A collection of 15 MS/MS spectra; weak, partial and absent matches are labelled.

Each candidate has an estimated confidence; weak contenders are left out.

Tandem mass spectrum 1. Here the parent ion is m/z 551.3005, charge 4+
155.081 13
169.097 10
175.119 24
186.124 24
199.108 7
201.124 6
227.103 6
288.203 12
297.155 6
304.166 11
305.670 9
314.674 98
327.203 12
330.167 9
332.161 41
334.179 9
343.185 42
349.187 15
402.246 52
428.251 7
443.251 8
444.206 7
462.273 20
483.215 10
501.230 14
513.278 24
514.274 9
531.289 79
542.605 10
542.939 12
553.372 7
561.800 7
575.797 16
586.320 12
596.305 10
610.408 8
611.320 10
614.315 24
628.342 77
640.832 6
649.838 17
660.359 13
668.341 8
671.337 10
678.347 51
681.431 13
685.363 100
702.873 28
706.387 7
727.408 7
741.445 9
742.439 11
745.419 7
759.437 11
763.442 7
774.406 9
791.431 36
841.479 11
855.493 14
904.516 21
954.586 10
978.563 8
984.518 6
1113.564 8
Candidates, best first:
1) (+57.02)-YKITDIIGKEEGIGPENLR	medium, 65%
2) YK(+57.02)ITDIIGKEEGIGPENLR	very low, 5%
Ion assignments under the best match: 685.363: y6; 314.674: y5²⁺; 531.289: y4; 628.342: y5; 402.246: y3; 678.347: b5; 343.185: y6²⁺; 332.161: b2-NH3; 791.431: b6; 702.873: b12²⁺; 513.278: y4-H2O; 175.119: y1; 186.124: internal GK; 904.516: b7; 462.273: b3; 649.838: y12²⁺; 349.187: b2; 155.081: internal GP; 288.203: y2; 611.320: y5-NH3; 334.179: y6-H2O²⁺; 305.670: y5-H2O²⁺; 330.167: internal ITD; 774.406: b6-NH3; 1113.564: y10; 443.251: internal ITDI; 668.341: y6-NH3; 199.108: internal PE-CO; 428.251: internal IGKE; 706.387: y13²⁺; 444.206: internal GKEE; 984.518: y9; 227.103: internal PE; 640.832: y12-H2O²⁺

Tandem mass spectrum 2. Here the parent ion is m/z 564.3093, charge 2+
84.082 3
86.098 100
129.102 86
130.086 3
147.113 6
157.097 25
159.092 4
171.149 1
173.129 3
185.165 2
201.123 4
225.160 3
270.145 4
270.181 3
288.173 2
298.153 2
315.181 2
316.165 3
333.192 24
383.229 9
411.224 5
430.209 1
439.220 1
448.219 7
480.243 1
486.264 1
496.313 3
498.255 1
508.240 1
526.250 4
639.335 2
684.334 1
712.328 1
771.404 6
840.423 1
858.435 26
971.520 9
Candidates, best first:
1) GVISD(-18.01)ILDWK	medium, 80%
2) GVISDILD(-18.01)WK	very low, 5%
Ion assignments under the best match: 86.098: imm L/I; 129.102: a2; 858.435: y7; 157.097: b2; 333.192: y2; 971.520: y8; 448.219: y3; 147.113: y1; 771.404: y6; 411.224: internal ISD(-18.01)I; 201.123: internal IS; 159.092: imm W; 130.086: y1-NH3; 173.129: internal IS-CO; 270.181: b3; 316.165: y2-NH3; 84.082: imm K-NH3; 315.181: y2-H2O; 486.264: y8²⁺; 439.220: internal D(-18.01)ILD; 840.423: y7-H2O; 430.209: y3-H2O

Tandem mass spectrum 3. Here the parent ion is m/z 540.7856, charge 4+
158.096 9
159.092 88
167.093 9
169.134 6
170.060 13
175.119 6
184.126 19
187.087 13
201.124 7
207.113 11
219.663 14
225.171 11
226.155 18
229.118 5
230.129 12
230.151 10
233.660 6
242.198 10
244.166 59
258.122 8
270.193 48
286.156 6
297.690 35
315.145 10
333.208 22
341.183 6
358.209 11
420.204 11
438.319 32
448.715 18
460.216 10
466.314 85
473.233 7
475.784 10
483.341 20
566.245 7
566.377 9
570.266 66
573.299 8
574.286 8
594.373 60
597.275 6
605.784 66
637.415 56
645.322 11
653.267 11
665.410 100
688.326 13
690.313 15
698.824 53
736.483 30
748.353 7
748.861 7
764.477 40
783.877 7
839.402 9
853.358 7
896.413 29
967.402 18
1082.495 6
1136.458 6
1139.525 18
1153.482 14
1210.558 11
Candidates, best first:
1) RIPVQAVWAGWGH(+57.02)ASENPK	medium, 75%
Ion assignments: 665.410: b6; 159.092: imm W; 466.314: b4; 605.784: y11²⁺; 570.266: y10²⁺; 594.373: b5; 244.166: y2; 637.415: a6; 698.824: y12²⁺; 270.193: b2; 764.477: b7; 297.690: b5²⁺; 438.319: a4; 736.483: a7; 333.208: b6²⁺; 184.126: b3²⁺; 226.155: y2-H2O; 448.715: y8²⁺; 1139.525: y10; 690.313: y12-NH3²⁺; 230.129: internal WA-CO; 1210.558: y11; 645.322: y6; 358.209: y3; 420.204: y7²⁺; 475.784: b8²⁺; 242.198: a2; 315.145: internal WAG; 566.377: a5; 839.402: y7; 258.122: internal WA; 574.286: y5; 748.861: y13²⁺ iso1; 783.877: y14²⁺; 748.353: y13²⁺; 233.660: b4²⁺; 1082.495: y9; 286.156: internal VW; 341.183: y3-NH3; 175.119: b3-H2O²⁺; 597.275: y11-NH3²⁺

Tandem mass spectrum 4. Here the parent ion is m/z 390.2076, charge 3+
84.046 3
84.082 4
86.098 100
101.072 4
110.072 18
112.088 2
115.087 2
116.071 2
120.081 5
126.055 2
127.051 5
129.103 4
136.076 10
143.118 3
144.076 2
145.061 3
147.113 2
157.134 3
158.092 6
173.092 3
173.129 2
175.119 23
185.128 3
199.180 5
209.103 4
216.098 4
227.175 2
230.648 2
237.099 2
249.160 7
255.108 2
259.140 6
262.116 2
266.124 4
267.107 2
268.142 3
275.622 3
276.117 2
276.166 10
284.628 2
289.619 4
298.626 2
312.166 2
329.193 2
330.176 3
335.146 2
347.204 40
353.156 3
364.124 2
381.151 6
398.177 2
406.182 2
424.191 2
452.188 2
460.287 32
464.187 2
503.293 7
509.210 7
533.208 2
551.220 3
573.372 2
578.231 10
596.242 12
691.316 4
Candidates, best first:
1) (+57.02)-DAHQSLLATR	low, 40%
2) DAH(+57.02)QSLLATR	very low, 25%
3) D(+57.02)AHQSLLATR	very low, 5%
Ion assignments under the best match: 86.098: imm L/I; 347.204: y3; 460.287: y4; 175.119: y1; 110.072: imm H; 596.242: b5; 578.231: b5-H2O; 276.166: y2; 509.210: b4; 259.140: y2-NH3; 158.092: y1-NH3; 381.151: b3; 199.180: internal LL-CO; 209.103: internal AH; 101.072: imm Q; 216.098: a2; 691.316: b6-H2O; 289.619: b5-H2O²⁺; 266.124: internal HQ; 84.046: imm Q-NH3; 353.156: a3; 145.061: a1; 157.134: internal LA-CO; 173.092: internal AT; 185.128: internal LA; 330.176: y3-NH3; 329.193: y3-H2O; 112.088: imm R-NH3; 298.626: b5²⁺; 573.372: y5; 227.175: internal LL; 255.108: b4²⁺; 424.191: internal AHQS; 230.648: y4²⁺

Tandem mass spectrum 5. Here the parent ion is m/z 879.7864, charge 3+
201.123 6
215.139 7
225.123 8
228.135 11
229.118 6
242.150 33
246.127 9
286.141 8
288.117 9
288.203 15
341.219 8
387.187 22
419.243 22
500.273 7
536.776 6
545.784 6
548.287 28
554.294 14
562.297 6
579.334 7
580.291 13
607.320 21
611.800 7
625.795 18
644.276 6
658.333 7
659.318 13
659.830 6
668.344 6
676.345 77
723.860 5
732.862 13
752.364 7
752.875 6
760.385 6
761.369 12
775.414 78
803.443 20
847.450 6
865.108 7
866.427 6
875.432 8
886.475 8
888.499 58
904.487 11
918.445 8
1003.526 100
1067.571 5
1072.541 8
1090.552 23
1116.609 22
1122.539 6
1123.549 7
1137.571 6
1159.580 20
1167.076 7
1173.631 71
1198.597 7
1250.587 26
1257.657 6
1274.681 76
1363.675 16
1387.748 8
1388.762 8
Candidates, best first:
1) LQVEHPVTE(+57.02)C(+57.02)ITGLDLVQEMIR	medium, 75%
Ion assignments: 1003.526: y8; 775.414: y6; 676.345: y5; 1274.681: y11; 1173.631: y10; 888.499: y7; 242.150: b2; 548.287: y4; 1250.587: b10; 1090.552: b9; 387.187: internal VTE(+57.02); 419.243: y3; 1116.609: y9; 607.320: b5; 803.443: b7; 625.795: b10²⁺; 1363.675: b11; 288.203: y2; 732.862: b12²⁺; 659.318: y5-NH3; 761.369: b13²⁺; 904.487: b8; 228.135: internal QV; 288.117: internal TE(+57.02); 225.123: b2-NH3; 1072.541: b9-H2O; 286.141: internal GLD; 341.219: b3; 875.432: b15²⁺; 886.475: b8-H2O; 215.139: internal IT; 752.364: b13-H2O²⁺; 658.333: y5-H2O; 1198.597: y20²⁺; 229.118: internal VE; 866.427: b15-H2O²⁺; 545.784: b9²⁺; 536.776: b9-H2O²⁺; 201.123: internal VT; 1257.657: y11-NH3; 723.860: b12-H2O²⁺

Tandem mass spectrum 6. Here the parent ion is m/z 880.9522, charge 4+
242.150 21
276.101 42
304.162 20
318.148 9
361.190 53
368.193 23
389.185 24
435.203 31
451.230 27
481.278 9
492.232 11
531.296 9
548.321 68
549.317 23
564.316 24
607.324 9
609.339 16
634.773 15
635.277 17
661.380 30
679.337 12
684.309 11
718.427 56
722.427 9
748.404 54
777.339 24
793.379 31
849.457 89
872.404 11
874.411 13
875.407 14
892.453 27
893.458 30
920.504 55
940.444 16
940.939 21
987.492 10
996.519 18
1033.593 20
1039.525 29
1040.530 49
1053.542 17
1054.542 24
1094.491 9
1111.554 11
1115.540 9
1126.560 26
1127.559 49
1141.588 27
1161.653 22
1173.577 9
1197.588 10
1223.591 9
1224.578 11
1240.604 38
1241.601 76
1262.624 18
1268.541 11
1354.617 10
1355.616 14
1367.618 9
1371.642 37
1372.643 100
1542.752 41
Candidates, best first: none found

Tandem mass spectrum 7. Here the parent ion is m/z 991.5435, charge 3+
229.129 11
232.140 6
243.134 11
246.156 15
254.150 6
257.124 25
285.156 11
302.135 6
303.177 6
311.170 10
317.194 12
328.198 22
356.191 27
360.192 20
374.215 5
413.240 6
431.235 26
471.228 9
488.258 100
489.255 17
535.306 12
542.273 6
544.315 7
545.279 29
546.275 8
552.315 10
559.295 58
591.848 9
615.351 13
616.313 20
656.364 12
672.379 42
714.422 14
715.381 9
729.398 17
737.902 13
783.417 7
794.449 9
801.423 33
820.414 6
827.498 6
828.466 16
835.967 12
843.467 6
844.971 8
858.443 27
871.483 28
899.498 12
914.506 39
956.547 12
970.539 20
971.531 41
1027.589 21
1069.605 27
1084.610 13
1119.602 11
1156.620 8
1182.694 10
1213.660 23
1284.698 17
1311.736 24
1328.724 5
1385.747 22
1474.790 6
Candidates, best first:
1) VGAGAPVYLAAVLEYLTAE(+57.02)ILELAGNAAR	medium, 65%
2) VGAGAPVYLAAVLEYLTAEILE(+57.02)LAGNAAR	very low, 10%
Ion assignments under the best match: 488.258: y5; 559.295: y6; 672.379: y7; 914.506: y9; 801.423: y8; 356.191: b5; 1069.605: b12; 431.235: y4; 257.124: internal NAA; 1311.736: b14; 1213.660: y11; 1385.747: y13; 328.198: a5; 1027.589: y10; 970.539: b11; 360.192: internal PVY; 1284.698: y12; 828.466: b9; 246.156: y2; 615.351: internal PVYLAA; 899.498: b10; 317.194: y3; 243.134: internal LE; 285.156: b4; 229.129: y2-NH3; 1182.694: b13; 552.315: b7; 471.228: y5-NH3; 715.381: b8; 783.417: y8-H2O; 544.315: internal PVYLA; 1474.790: b15; 413.240: internal E(+57.02)IL; 542.273: y6-NH3

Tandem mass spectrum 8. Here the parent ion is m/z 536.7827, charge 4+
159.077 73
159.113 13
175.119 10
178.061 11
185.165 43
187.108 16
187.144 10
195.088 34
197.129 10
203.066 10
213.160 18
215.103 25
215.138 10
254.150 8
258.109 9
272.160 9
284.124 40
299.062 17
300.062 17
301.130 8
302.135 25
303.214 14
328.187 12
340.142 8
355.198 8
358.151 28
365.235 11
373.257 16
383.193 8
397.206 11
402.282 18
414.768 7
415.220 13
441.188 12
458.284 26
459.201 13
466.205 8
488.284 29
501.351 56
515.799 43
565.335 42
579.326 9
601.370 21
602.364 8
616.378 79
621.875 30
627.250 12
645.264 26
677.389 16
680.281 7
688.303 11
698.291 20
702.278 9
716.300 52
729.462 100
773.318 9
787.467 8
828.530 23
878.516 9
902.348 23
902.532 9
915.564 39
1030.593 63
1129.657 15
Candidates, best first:
1) GHYTEGAE(+57.02)LVDSVLDVVRK	low, 55%
2) GHYTE(+57.02)GAELVDSVLDVVRK	very low, 15%
Ion assignments under the best match: 729.462: y6; 616.378: y5; 1030.593: y9; 501.351: y4; 716.300: b7; 515.799: y9²⁺; 185.165: internal LV-CO; 565.335: y10²⁺; 284.124: internal VDS-H2O; 915.564: y8; 195.088: b2; 621.875: y11²⁺; 358.151: b3; 458.284: y8²⁺; 645.264: b6; 302.135: internal VDS; 215.103: internal VD; 828.530: y7; 698.291: b7-H2O; 213.160: internal LV; 402.282: y3; 187.108: internal SV; 1129.657: y10; 303.214: y2; 459.201: b4; 415.220: internal LVDS; 159.113: internal SV-CO; 627.250: b6-H2O; 441.188: b4-H2O; 328.187: internal LVD; 688.303: a7; 365.235: y6²⁺; 203.066: internal DS; 258.109: internal AE(+57.02); 301.130: internal HY; 340.142: b3-H2O; 414.768: y7²⁺

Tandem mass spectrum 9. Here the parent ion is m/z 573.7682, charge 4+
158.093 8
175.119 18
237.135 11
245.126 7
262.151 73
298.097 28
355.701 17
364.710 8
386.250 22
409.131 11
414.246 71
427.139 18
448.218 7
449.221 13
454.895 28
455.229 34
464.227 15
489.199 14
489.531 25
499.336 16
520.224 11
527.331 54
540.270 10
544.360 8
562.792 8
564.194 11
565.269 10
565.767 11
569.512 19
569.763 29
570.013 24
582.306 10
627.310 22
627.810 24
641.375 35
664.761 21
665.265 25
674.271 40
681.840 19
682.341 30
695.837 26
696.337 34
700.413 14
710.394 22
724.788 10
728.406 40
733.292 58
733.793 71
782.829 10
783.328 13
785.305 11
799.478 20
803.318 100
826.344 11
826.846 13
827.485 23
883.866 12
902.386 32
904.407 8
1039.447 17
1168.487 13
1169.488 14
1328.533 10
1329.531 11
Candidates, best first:
1) RVSALNSVHC(+57.02)EHVED(-18.01)EGESR	medium, 80%
2) RVSALNSVHC(+57.02)EHVEDE(-18.01)GESR	very low, 10%
Ion assignments under the best match: 803.318: y7; 262.151: y2; 733.793: y12²⁺ iso1; 414.246: b4; 733.292: y12²⁺; 527.331: b5; 674.271: y6; 728.406: b7; 641.375: b6; 696.337: b12²⁺ iso1; 902.386: y8; 569.763: precursor-NH3⁴⁺ iso1; 298.097: internal HC(+57.02); 695.837: b12²⁺; 665.265: y11²⁺ iso1; 489.531: y12³⁺ iso1; 570.013: precursor-NH3⁴⁺ iso2; 627.810: b11²⁺ iso1; 827.485: b8; 710.394: b7-H2O; 627.310: b11²⁺; 386.250: a4; 664.761: y11²⁺; 799.478: a8; 569.512: precursor-NH3⁴⁺; 175.119: y1; 427.139: internal HC(+57.02)E; 1039.447: y9; 355.701: b7-H2O²⁺; 499.336: a5; 464.227: b12³⁺; 489.199: y12³⁺; 700.413: a7; 1169.488: y10 iso1; 826.846: y14²⁺ iso1; 1168.487: y10; 783.328: y13²⁺ iso1; 520.224: y9²⁺; 785.305: y7-H2O; 237.135: internal VH; 826.344: y14²⁺; 1329.531: y11 iso1; 409.131: internal HC(+57.02)E-H2O; 540.270: b14³⁺; 724.788: y12-NH3²⁺; 782.829: y13²⁺; 1328.533: y11; 158.093: y1-NH3; 562.792: b10²⁺; 364.710: b7²⁺; 448.218: y4; 245.126: y2-NH3

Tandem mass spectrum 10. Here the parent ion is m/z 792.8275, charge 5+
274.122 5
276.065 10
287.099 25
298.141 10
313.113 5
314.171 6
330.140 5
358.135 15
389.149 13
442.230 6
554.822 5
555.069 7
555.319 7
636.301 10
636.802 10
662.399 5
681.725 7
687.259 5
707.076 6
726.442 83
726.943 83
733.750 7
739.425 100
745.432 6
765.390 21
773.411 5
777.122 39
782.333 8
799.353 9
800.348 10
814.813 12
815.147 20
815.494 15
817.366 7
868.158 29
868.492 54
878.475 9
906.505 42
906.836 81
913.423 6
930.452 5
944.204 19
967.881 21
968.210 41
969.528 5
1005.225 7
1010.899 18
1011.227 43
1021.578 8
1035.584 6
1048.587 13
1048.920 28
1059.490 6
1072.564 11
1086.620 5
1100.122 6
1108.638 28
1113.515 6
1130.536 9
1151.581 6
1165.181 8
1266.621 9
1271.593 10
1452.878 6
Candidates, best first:
1) DGNASGTTLLEALDC(+57.02)ILPPTRPTDKPLRLPLQD(-18.01)VYK	very low, 30%
Ion assignments: 739.425: y19³⁺; 726.943: y12²⁺ iso1; 726.442: y12²⁺; 906.836: y23³⁺ iso1; 868.492: y22³⁺ iso1; 1011.227: y26³⁺ iso1; 906.505: y23³⁺; 968.210: y25³⁺ iso1; 777.122: y20³⁺; 868.158: y22³⁺; 1048.920: y27³⁺ iso1; 1108.638: y19²⁺; 287.099: b3; 967.881: y25³⁺; 815.147: y21³⁺ iso1; 944.204: y24³⁺; 1010.899: y26³⁺; 358.135: b4; 1048.587: y27³⁺; 389.149: internal LDC(+57.02); 814.813: y21³⁺; 800.348: b9-NH3; 276.065: internal DC(+57.02); 1130.536: b12; 799.353: b9-H2O; 1165.181: y20²⁺; 817.366: b9; 314.171: internal LEA; 442.230: internal PTDK; 1059.490: b11; 1100.122: y19-NH3²⁺; 707.076: y18³⁺; 913.423: b10-NH3; 1113.515: b12-NH3; 687.259: b8-NH3; 274.122: internal C(+57.02)I; 662.399: y11²⁺; 330.140: a4; 930.452: b10

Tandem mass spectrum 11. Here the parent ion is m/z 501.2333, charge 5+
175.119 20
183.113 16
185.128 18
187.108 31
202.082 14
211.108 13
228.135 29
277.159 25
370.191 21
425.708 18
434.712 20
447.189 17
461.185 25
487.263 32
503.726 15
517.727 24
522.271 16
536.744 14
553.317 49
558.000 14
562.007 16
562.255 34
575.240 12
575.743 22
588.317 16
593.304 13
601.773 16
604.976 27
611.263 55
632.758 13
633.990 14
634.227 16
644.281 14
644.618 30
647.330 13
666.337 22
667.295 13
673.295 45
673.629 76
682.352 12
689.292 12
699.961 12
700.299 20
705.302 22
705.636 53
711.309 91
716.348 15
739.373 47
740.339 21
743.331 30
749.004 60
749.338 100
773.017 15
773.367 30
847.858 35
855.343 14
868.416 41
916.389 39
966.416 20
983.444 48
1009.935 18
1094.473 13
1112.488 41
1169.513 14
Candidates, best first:
1) VSALNSVHC(+57.02)EH(+57.02)VEDEGESRYK	low, 45%
2) VSALNSVHC(+57.02)E(+57.02)HVEDEGESRYK	very low, 25%
Ion assignments under the best match: 749.338: y18³⁺ iso1; 711.309: y17³⁺; 673.629: y16³⁺ iso1; 749.004: y18³⁺; 611.263: y14³⁺; 983.444: y8; 739.373: y6; 673.295: y16³⁺; 1112.488: y9; 868.416: y7; 916.389: y14²⁺; 847.858: y13²⁺; 187.108: b2; 644.618: y15³⁺ iso1; 228.135: internal LN; 277.159: y4²⁺; 370.191: y6²⁺; 434.712: y7²⁺; 966.416: y8-NH3; 425.708: y7-H2O²⁺; 185.128: internal AL; 1009.935: b18-H2O²⁺; 644.281: y15³⁺; 1169.513: b20-H2O²⁺; 202.082: internal NS; 1094.473: y9-H2O; 682.352: y5

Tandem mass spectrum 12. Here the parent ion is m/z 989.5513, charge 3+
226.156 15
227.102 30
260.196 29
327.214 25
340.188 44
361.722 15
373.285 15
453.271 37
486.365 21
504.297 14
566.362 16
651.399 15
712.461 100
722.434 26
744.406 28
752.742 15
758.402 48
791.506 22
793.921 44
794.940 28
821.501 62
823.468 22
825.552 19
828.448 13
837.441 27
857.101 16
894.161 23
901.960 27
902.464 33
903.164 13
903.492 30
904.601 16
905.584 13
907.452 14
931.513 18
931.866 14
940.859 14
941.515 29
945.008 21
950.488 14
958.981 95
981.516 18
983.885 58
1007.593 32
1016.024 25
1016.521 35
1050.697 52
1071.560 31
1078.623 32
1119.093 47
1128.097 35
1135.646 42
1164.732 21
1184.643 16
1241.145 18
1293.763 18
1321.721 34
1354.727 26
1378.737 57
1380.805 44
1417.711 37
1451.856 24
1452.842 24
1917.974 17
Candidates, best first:
1) (+57.02)-RIPVQAVWAGWGHASENPKLPELLLK	very low, 30%
Ion assignments: 712.461: y6; 958.981: b17²⁺; 821.501: b7; 983.885: precursor-NH3³⁺; 1378.737: b12; 1050.697: y9; 758.402: b13²⁺; 1119.093: b20-H2O²⁺; 340.188: internal LPE; 793.921: b14²⁺; 1380.805: y12; 1135.646: b10; 453.271: internal LPEL; 1128.097: b20²⁺; 1321.721: b11; 902.464: b16²⁺ iso1; 1007.593: b8; 1078.623: b9; 1071.560: b19²⁺; 227.102: internal PE; 260.196: y2; 837.441: b15²⁺; 901.960: b16²⁺; 722.434: b6; 327.214: b2; 1451.856: y13; 823.468: y15²⁺; 1164.732: y10; 945.008: y17²⁺; 486.365: y4; 825.552: y7; 1241.145: b22²⁺; 1293.763: y11; 226.156: internal PK; 373.285: y3; 361.722: b6²⁺; 651.399: b5; 504.297: b8²⁺

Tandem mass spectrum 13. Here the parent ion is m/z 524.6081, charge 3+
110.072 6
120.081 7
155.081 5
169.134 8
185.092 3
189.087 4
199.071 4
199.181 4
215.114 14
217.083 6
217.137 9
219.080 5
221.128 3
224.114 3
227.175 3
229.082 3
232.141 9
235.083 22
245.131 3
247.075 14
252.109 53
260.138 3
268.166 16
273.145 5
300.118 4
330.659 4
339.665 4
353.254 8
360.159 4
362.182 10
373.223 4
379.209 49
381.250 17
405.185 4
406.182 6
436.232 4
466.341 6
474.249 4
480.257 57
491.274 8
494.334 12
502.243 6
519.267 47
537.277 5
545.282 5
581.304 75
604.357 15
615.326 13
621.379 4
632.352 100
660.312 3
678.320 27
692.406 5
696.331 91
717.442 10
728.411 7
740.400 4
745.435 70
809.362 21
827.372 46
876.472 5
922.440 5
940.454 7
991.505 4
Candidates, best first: unidentified

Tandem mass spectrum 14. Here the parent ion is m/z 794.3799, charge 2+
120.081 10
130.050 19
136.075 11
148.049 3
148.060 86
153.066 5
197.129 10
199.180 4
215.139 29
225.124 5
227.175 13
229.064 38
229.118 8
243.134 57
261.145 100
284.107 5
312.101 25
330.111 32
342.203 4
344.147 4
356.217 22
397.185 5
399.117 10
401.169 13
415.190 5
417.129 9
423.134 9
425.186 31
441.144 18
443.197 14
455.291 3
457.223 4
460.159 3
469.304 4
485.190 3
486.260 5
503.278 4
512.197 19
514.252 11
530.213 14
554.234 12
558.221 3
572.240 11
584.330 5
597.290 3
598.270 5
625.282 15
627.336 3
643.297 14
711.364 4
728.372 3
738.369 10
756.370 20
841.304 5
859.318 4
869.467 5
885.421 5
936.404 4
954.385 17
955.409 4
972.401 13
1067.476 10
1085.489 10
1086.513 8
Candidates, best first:
1) D(-18.01)MTLEGDDLILEIE	fairly high, 85%
PTMs: dehydration on D1; Theoretical neutral mass: 1586.7386 Da; Precursor mass error: +4.2 ppm; Share of listed intensity explained: 71%; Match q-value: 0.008
Ion assignments: 261.145: y2; 148.060: y1; 243.134: y2-H2O; 229.064: b2; 330.111: b3; 425.186: b4-H2O; 215.139: internal TL; 312.101: b3-H2O; 356.217: internal ILE; 130.050: y1-H2O; 954.385: b9-H2O; 443.197: b4; 972.401: b9; 227.175: internal LI; 401.169: internal GDDL; 554.234: b5-H2O; 572.240: b5; 1085.489: b10; 197.129: internal TL-H2O; 1067.476: b10-H2O; 417.129: internal EGDD; 229.118: internal DL; 841.304: b8-H2O; 859.318: b8; 342.203: internal DLI; 503.278: y4; 469.304: internal LILE; 344.147: internal DDL; 199.180: internal LI-CO; 455.291: internal DLIL

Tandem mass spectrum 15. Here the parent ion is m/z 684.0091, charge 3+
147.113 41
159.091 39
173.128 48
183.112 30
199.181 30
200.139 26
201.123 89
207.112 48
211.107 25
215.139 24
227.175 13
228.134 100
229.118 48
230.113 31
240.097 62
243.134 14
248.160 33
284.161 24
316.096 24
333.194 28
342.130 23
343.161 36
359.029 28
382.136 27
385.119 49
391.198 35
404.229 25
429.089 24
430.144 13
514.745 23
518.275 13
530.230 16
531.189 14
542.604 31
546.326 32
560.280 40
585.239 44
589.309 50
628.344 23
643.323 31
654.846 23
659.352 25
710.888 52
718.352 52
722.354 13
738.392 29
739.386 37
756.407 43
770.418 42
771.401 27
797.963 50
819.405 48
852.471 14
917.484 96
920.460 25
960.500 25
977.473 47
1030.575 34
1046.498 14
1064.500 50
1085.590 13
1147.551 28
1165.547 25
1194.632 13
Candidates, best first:
1) SD(-18.01)MNTVLNYIFSHAQVTK	medium, 75%
2) S(-18.01)DMNTVLNYIFSHAQVTK	very low, 10%
Ion assignments under the best match: 917.484: y8; 710.888: y12²⁺; 770.418: y7; 147.113: y1; 1030.575: y9; 248.160: y2; 546.326: y5; 333.194: y6-H2O²⁺; 316.096: b3; 531.189: b5; 430.144: b4

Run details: Derived from Homo sapiens. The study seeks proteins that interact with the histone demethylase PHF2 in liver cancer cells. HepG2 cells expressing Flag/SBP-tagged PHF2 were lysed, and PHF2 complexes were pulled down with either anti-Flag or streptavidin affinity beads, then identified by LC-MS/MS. HepG2 cells transfected with Flag/SBP-PHF2; anti-Flag or streptavidin affinity pull-down; SDS-PAGE, in-gel reduction, alkylation and trypsin digestion; nanoLC (Easy nLC-1000) Q Exactive, data-dependent top-20 MS/MS, 70 min gradient. Sample details: strain: HepG2; material: cells; genotype: overexpression of Flag/SBP-tagged PHF2; extract: streptavidin affinity pull-down; treatment: bait: Flag/SBP-PHF2. The digest was prepared with trypsin. The mass spectrometer used was Q Exactive, with HCD as the fragmentation method.